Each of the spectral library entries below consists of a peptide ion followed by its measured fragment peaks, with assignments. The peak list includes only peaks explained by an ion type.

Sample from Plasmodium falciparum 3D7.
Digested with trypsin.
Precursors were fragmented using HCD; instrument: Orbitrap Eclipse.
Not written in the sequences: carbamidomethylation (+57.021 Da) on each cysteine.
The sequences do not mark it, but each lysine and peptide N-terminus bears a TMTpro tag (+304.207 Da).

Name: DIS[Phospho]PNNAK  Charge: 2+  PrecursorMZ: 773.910
• 305.215 : 565 = whole tag
• 392.247 : 56 = a1
• 420.242 : 999 = b1
• 451.321 : 795 = y1
• 505.331 : 70 = a2
• 522.359 : 160 = y2
• 533.326 : 155 = b2
• 602.348 : 737 = b3-H3PO4
• 636.402 : 86 = y3
• 750.443 : 81 = y4
• 813.445 : 134 = b5-H3PO4
• 847.497 : 370 = y5
• 927.493 : 105 = b6-H3PO4
Reliability: almost certain